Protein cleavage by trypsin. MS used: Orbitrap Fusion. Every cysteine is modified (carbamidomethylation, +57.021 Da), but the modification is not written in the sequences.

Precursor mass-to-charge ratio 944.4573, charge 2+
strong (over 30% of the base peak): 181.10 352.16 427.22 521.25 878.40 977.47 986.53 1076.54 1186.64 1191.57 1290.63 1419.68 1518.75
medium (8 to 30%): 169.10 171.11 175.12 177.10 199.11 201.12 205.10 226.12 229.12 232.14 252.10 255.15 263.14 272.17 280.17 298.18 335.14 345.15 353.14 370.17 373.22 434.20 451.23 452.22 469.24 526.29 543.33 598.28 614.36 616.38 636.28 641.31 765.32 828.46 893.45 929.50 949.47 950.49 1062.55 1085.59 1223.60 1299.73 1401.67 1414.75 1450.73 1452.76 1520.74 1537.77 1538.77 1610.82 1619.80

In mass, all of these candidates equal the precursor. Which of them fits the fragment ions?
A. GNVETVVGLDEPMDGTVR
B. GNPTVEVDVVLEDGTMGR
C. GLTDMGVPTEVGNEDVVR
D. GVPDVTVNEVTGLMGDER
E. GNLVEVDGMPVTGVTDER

B. Matched b and y ion counts: 1 for A, 16 for B, 2 for C, 3 for D and 1 for E.

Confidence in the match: 0.99
Peaks accounted for:
ion	m/z
internal-PT-CO	171.11
y(1)	175.12
internal-PT-H2O	181.10
internal-PT	199.11
internal-TV	201.12
internal-VE	229.12
y(2)	232.14
b(3)-NH3	252.10
internal-PTV-H2O	280.17
internal-PTV	298.18
b(4)-H2O	352.16
b(4)-NH3	353.14
b(4)	370.17
internal-PTVE	427.22
b(5)-H2O	451.23
b(5)	469.24
y(5)	521.25
internal-PTVEV	526.29
b(6)	598.28
y(6)	636.28
y(7)	765.32
y(8)	878.40
y(9)	977.47
y(10)	1076.54
y(11)	1191.57
y(12)	1290.63
y(13)-H2O	1401.67
y(13)	1419.68
y(14)	1518.75
y(15)	1619.80